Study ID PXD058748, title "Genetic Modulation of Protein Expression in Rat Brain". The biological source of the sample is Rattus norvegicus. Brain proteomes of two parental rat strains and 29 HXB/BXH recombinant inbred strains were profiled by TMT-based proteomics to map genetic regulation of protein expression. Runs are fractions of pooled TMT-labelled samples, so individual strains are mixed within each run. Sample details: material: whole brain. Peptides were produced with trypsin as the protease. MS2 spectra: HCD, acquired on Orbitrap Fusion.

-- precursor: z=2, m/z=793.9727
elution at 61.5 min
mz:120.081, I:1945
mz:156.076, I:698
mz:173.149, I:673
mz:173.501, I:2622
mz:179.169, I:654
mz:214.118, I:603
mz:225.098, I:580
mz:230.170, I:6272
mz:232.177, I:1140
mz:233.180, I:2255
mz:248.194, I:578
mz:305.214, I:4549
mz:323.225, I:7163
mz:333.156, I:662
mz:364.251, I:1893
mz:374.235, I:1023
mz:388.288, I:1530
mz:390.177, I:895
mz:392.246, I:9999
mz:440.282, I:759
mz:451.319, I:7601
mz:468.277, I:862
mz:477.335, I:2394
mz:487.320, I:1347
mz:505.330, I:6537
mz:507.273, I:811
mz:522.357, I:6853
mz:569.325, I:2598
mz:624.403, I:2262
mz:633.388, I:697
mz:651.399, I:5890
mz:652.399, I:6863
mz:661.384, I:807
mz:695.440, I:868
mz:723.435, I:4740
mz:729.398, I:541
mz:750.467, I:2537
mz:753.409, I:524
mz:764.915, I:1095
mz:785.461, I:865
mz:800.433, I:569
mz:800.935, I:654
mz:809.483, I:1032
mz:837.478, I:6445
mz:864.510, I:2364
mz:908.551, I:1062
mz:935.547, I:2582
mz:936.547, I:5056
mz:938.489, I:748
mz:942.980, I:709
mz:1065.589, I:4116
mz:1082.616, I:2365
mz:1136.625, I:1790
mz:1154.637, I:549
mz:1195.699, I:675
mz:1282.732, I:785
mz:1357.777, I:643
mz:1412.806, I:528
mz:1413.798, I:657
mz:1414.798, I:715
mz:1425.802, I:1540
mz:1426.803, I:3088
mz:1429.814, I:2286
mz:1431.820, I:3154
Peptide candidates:
  [TMTpro]-SIFANVEAK[TMTpro] (high)
PTMs: a TMTpro tag on the N-terminus and a TMTpro tag on K9; Elemental formula: C60[13C]14H121N13[15N]4O20; Error: -1.0 ppm; From protein: WASH complex subunit 4 (Washc4, A0ABK0LHS6); Residues: 294-302; Species: Rattus norvegicus; Measured neutral mass: 1585.931 Da; Residues the ladder does not order: none
Explained peaks: y1 451.319 | y2 522.357 | y3 651.399 | y4 750.467 | y5 864.510 | y6 935.547 | y6++ 468.277 | y7 1082.616 | y8 1195.699 | b1 392.246 | b2 505.330 | b3 652.399 | b4 723.435 | b5 837.478 | b6 936.547 | b7 1065.589 | b8 1136.625 | y3-H2O 633.388 | b2-H2O 487.320 | a1 364.251 | a2 477.335 | a3 624.403 | a4 695.440 | a5 809.483 | a6 908.551 | parent-NH3++ 785.461 | internal NV 214.118 | internal FAN 333.156 | imm(F) 120.081 | whole tag 305.214